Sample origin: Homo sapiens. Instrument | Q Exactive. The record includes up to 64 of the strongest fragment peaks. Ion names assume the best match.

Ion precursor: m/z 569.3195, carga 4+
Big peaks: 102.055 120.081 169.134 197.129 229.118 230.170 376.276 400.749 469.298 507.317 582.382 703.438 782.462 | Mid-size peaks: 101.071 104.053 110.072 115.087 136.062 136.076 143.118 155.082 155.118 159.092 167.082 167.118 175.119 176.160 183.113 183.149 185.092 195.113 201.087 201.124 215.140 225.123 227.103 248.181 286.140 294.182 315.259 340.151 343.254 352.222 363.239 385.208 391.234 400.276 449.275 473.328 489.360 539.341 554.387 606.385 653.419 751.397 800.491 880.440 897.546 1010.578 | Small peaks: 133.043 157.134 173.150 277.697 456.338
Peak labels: 376.276 = y1 +K(tmt); 507.317 = y2 +M; 606.385 = y3 +V; 703.438 = y4 +P; 352.222 = y4++; 800.491 = y5 +P; 400.749 = y5++; 897.546 = y6 +P; 449.275 = y6++; 343.254 = b1 +(tmt)-L; 400.276 = b2 +G; 751.397 = b5 +S(ph)IA; 880.440 = b6 +E; 469.298 = b3-H3PO4; 582.382 = b4-H3PO4; 653.419 = b5-H3PO4; 782.462 = b6-H3PO4; 1010.578 = b8-H3PO4; 315.259 = a1; 167.118 = int(PP-CO); 169.134 = int(VP-CO); 195.113 = int(PP); 197.129 = int(VP); 201.087 = int(AE); 201.124 = int(ID-CO); 229.118 = int(ID); 286.140 = int(DLG); 294.182 = int(VPP); 385.208 = int(DLGV); 391.234 = int(VPPP); 102.055 = immonium E; 104.053 = immonium M; 230.170 = tag ion
Candidates, best first:
* (tmt)-LGS(ph)IAEIDLGVPPPVMK(tmt)	99%
Modified residues: a TMT 6/10/11-plex tag on the N-terminus, phosphorylation on S3 and a TMT 6/10/11-plex tag on K17
Chemical formula: C95[13C]8H175N20[15N]2O30PS
Mass error: -1.0 ppm
Matched intensity: 75%
Bond coverage: 10 of 16
Protein's organism: Homo sapiens
Order taken from the database: S3-A5, I7-V11